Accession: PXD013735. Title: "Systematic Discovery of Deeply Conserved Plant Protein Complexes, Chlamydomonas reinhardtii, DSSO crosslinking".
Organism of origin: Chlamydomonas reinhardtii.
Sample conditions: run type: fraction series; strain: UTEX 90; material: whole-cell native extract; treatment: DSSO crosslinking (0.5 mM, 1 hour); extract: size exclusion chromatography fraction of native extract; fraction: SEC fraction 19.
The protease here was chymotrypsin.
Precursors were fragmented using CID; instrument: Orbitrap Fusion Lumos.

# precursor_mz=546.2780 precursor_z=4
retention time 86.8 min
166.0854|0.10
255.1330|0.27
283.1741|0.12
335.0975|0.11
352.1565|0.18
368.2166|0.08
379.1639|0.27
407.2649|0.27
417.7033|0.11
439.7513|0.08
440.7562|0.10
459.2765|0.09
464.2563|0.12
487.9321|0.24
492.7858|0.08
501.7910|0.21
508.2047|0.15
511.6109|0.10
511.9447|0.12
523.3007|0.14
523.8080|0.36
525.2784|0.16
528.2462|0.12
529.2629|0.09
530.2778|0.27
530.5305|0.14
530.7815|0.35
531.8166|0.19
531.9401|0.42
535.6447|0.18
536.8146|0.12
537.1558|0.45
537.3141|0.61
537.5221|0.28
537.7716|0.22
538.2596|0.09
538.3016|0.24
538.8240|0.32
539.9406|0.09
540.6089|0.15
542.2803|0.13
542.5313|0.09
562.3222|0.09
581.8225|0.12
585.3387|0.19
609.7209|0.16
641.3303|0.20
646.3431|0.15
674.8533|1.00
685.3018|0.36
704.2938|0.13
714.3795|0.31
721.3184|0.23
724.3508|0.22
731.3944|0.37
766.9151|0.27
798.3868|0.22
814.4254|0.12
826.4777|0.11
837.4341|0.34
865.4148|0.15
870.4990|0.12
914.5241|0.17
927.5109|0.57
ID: M[Oxidation]ISNSTAIGEIFSRLDHKF (0.90)
Formula: C96H152N26O30S
Error: -2.7 ppm
Intensity explained: 26%
Observed mass: 2181.083 Da
Specificity: one end was not made by the enzyme
Stretches of unproven order: M1-I2, S3-T6, F12-K18
Annotation: 674.8533 = y11 2+, 731.3944 = y12 2+, 530.2778 = prec-CH4SO 4+, 766.9151 = y13 2+, 487.9321 = y12 3+, 721.3184 = b7, 641.3303 = y17 3+, 525.2784 = y8 2+, 646.3431 = y10 2+, 530.5305 = prec-CH4SO 4+ 13C, 704.2938 = b7-NH3, 511.9447 = y13 3+ 13C, 581.8225 = y9 2+, 166.0854 = y1, 511.6109 = y13 3+